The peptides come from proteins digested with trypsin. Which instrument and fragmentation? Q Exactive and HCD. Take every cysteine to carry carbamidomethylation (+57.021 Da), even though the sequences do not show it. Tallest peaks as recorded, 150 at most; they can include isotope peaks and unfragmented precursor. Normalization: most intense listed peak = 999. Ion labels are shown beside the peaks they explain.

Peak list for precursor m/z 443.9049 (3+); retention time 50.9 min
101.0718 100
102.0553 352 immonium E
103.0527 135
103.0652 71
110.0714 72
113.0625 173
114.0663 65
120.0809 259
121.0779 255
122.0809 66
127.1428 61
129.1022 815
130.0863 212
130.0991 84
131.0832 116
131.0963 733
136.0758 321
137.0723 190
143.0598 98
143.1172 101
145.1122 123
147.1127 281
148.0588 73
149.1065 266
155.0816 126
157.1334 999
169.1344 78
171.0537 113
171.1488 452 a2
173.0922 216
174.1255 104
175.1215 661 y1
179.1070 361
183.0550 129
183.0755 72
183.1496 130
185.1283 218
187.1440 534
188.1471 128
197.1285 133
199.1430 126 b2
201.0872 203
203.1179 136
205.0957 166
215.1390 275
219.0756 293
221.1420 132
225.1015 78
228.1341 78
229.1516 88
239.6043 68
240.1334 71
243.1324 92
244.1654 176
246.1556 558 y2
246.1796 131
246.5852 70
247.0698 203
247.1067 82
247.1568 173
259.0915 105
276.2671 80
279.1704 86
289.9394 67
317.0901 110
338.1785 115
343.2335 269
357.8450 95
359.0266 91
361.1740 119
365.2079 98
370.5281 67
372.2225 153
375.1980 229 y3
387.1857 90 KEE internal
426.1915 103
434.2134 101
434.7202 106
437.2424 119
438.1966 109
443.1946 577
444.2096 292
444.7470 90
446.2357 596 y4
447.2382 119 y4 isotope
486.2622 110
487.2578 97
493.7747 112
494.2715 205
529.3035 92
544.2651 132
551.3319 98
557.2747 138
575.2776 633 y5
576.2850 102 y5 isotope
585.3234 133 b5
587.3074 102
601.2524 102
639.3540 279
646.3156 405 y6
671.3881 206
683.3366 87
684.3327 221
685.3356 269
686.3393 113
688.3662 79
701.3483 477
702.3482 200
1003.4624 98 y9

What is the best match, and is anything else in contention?
- VVKEEVAEAEAR	high